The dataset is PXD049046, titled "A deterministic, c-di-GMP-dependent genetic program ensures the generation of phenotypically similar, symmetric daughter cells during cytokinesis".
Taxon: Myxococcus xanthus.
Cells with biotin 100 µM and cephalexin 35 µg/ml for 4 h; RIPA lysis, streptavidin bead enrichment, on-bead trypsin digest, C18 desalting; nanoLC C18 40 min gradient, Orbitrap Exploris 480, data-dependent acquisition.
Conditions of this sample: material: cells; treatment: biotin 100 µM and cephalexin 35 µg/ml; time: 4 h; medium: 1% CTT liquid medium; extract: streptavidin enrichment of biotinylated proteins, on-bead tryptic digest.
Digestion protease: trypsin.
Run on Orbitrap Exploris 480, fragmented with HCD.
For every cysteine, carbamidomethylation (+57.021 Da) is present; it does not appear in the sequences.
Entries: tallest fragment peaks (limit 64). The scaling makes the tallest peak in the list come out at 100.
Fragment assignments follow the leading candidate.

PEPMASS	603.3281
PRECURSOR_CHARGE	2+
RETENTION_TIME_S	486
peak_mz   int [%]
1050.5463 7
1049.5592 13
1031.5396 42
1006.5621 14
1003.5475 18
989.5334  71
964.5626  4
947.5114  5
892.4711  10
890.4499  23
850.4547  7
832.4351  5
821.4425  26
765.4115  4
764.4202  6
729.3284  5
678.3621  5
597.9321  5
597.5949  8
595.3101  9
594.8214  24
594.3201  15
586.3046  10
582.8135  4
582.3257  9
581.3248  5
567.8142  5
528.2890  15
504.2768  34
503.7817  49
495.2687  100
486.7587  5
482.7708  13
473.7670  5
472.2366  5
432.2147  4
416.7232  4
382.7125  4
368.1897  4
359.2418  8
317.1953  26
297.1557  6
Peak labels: 317.1953 = y3+ +AAR; 528.2890 = y5+ +PN; 1006.5621 = y10+; 503.7817 = y10++; 567.8142 = y11++ +Q; 297.1557 = b3+ +AQP; 368.1897 = b4+ +A; 678.3621 = b7+ +GPR; 1031.5396 = b11+; 764.4202 = y7-NH3+; 382.7125 = y7-NH3++; 821.4425 = y8-NH3+; 892.4711 = y9-NH3+; 989.5334 = y10-NH3+; 495.2687 = y10-NH3++; 472.2366 = b10-NH3++; 1003.5475 = a11+; 594.3201 = precursor-H2O++; 594.8214 = precursor-NH3++
Peptide call: AQPAGPRPNAAR
Conf.: near certain, 99%
Alternative assignments: none found
Modified residues: none
Molecular formula: C50H84N20O15
Monoisotopic mass: 1204.6425 Da
Mass error: -0.7 ppm
Matched intensity: 69%
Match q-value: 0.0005
Species: Myxococcus xanthus